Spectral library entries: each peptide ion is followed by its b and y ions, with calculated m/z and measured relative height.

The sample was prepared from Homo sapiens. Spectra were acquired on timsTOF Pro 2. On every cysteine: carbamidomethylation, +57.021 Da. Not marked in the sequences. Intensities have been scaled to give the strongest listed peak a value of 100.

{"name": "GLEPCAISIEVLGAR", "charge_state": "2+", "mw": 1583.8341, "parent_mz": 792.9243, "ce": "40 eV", "mz": [246.156, 300.155, 416.262, 515.330, 557.239, 628.276, 644.373, 741.360, 757.457, 844.489, 957.573, 1028.610, 1188.641, 1285.693], "i": [49, 53, 62, 45, 78, 52, 51, 32, 48, 56, 100, 68, 36, 26], "assignment": ["y2", "b3", "y4", "y5", "b5", "b6", "y6", "b7", "y7", "y8", "y9", "y10", "y11", "y12"]}

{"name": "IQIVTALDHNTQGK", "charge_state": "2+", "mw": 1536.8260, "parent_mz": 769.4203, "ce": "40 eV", "mz": [242.150, 355.234, 454.302, 547.283, 626.387, 684.342, 799.369, 912.453, 983.490, 1084.538, 1183.607], "i": [100, 38, 29, 41, 62, 31, 29, 39, 37, 33, 41], "assignment": ["b2", "b3", "b4", "y5", "b6", "y6", "y7", "y8", "y9", "y10", "y11"]}

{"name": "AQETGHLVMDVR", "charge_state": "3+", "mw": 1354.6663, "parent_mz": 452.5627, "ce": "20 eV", "mz": [274.187, 463.747, 514.271, 520.255, 578.793, 619.323, 642.822, 732.407], "i": [78, 99, 83, 77, 100, 53, 79, 44], "assignment": ["y2", "y8++", "y9++", "y4", "y10++", "y5", "y11++", "y6"]}

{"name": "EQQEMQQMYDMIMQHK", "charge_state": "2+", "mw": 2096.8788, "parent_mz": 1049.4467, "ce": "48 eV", "mz": [258.108, 386.167, 412.230, 515.210, 543.271, 656.355, 774.309, 787.395, 902.367, 902.422, 1033.408, 1065.486, 1196.526], "i": [49, 100, 64, 31, 87, 63, 41, 96, 51, 30, 60, 7, 46], "assignment": ["b2", "b3", "y3", "b4", "y4", "y5", "b6", "y6", "b7", "y7", "b8", "y8", "y9"]}

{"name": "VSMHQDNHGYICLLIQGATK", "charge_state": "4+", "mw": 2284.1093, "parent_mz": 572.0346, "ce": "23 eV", "mz": [248.160, 309.184, 365.727, 376.219, 422.269, 503.712, 504.278, 583.266, 585.243, 617.362, 641.785, 698.293, 721.801, 730.446, 778.343, 834.885, 843.530, 891.427, 983.967, 1003.560, 1169.479, 1282.563], "i": [28, 40, 13, 19, 34, 29, 57, 13, 27, 91, 67, 20, 51, 28, 100, 27, 21, 27, 7, 5, 13, 14], "assignment": ["y2", "y6++", "y7++", "y4", "y8++", "b9++", "y5", "b5", "b10++", "y6", "b11++", "b6", "b12++", "y7", "b13++", "b14++", "y8", "b15++", "b17++", "y9", "b10", "b11"]}

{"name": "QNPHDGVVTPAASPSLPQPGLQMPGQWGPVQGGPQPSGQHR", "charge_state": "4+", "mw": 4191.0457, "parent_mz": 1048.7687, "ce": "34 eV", "mz": [474.730, 594.294, 637.810, 681.343, 686.336, 748.337, 786.394, 834.921, 847.406, 898.950, 935.459, 948.453, 1116.543, 1187.580, 1198.588, 1311.143, 1571.781], "i": [95, 100, 69, 55, 69, 27, 74, 56, 32, 5, 28, 37, 42, 35, 81, 62, 20], "assignment": ["b9++", "b12++", "b13++", "y6", "b14++", "b7", "b16++", "b17++", "b8", "b18++", "y18++", "b9", "b11", "b12", "y23++", "y25++", "b16"]}

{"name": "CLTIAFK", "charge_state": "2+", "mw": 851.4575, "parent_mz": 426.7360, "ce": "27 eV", "mz": [294.181, 365.218, 375.170, 478.302, 579.350, 692.434, 706.359], "i": [51, 76, 65, 69, 100, 47, 85], "assignment": ["y2", "y3", "b3", "y4", "y5", "y6", "b6"]}

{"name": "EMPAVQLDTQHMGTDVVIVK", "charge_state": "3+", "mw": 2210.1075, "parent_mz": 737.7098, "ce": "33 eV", "mz": [261.090, 429.180, 458.334, 549.802, 664.356, 721.869, 773.477, 778.411, 830.498, 842.440, 884.418, 891.975, 927.493, 961.539, 976.020, 1098.598], "i": [46, 41, 50, 39, 22, 64, 52, 77, 18, 100, 78, 73, 16, 50, 58, 53], "assignment": ["b2", "b4", "y4", "y10++", "y12++", "y13++", "y7", "y14++", "y8", "y15++", "b8", "y16++", "y17++", "y9", "y18++", "y10"]}

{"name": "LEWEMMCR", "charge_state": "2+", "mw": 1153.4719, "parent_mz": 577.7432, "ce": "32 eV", "mz": [335.150, 466.190, 597.231, 726.273, 912.352, 1041.395], "i": [52, 55, 99, 89, 70, 100], "assignment": ["y2", "y3", "y4", "y5", "y6", "y7"]}

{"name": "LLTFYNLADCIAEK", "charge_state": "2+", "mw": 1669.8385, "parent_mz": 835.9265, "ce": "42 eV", "mz": [227.175, 276.155, 328.223, 347.193, 460.277, 620.307, 638.355, 735.334, 752.398, 806.371, 865.482, 919.455, 936.519, 1033.498, 1051.546, 1196.562, 1211.577, 1343.630, 1444.678], "i": [57, 35, 38, 36, 57, 92, 30, 81, 32, 100, 50, 54, 49, 46, 21, 33, 29, 57, 14], "assignment": ["b2", "y2", "b3", "y3", "y4", "y5", "b5", "y6", "b6", "y7", "b7", "y8", "b8", "y9", "b9", "y10", "b10", "y11", "y12"]}

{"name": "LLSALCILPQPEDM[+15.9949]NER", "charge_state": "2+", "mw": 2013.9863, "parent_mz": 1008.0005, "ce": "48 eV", "mz": [658.359, 771.443, 884.527, 906.362, 1034.421, 1131.474, 1244.558, 1517.672], "i": [49, 100, 51, 76, 40, 34, 27, 48], "assignment": ["b6", "b7", "b8", "y7", "y8", "y9", "y10", "y12"]}

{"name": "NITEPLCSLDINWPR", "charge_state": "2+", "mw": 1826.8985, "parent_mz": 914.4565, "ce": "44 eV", "mz": [272.172, 329.182, 458.225, 458.251, 555.277, 572.294, 668.361, 685.378, 800.405, 828.392, 913.489, 915.424, 1000.521, 1160.552, 1256.619, 1273.636, 1370.662, 1370.688, 1499.731, 1600.779], "i": [100, 31, 73, 22, 27, 78, 35, 27, 26, 42, 69, 51, 43, 23, 31, 27, 24, 30, 9, 30], "assignment": ["y2", "b3", "b4", "y3", "b5", "y4", "b6", "y5", "y6", "b7", "y7", "b8", "y8", "y9", "b11", "y10", "b12", "y11", "y12", "y13"]}

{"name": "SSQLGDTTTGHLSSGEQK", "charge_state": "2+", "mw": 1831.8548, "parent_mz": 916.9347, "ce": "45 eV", "mz": [303.130, 461.235, 473.235, 548.267, 635.299, 689.310, 748.384, 885.442, 942.464, 1144.559, 1372.634], "i": [39, 78, 72, 52, 100, 15, 66, 66, 43, 40, 58], "assignment": ["b3", "y4", "b5", "y5", "y6", "b7", "y7", "y8", "y9", "y11", "b14"]}